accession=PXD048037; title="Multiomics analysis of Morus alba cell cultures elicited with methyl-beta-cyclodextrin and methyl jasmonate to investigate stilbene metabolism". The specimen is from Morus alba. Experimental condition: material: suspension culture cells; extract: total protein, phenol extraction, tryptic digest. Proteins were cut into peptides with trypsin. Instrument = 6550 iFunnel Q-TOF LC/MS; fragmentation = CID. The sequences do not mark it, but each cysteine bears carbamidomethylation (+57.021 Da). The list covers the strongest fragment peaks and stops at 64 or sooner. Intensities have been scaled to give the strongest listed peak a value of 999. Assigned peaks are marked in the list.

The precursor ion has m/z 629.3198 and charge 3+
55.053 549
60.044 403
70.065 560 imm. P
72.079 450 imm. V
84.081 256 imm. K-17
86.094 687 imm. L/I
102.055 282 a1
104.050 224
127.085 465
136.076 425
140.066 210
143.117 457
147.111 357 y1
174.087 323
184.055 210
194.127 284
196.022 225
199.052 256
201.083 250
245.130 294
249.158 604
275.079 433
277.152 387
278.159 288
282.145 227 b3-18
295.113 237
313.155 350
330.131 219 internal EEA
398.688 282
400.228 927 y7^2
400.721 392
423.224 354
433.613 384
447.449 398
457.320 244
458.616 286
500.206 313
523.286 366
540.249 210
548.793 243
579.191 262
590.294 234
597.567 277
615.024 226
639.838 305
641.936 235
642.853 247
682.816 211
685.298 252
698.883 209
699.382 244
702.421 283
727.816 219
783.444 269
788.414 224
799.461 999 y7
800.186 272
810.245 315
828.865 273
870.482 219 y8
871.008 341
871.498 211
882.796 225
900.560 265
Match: EGLALNCEEAPLDVDIK
Estimated probability: 0.60
Precursor neutral mass: 1884.938 Da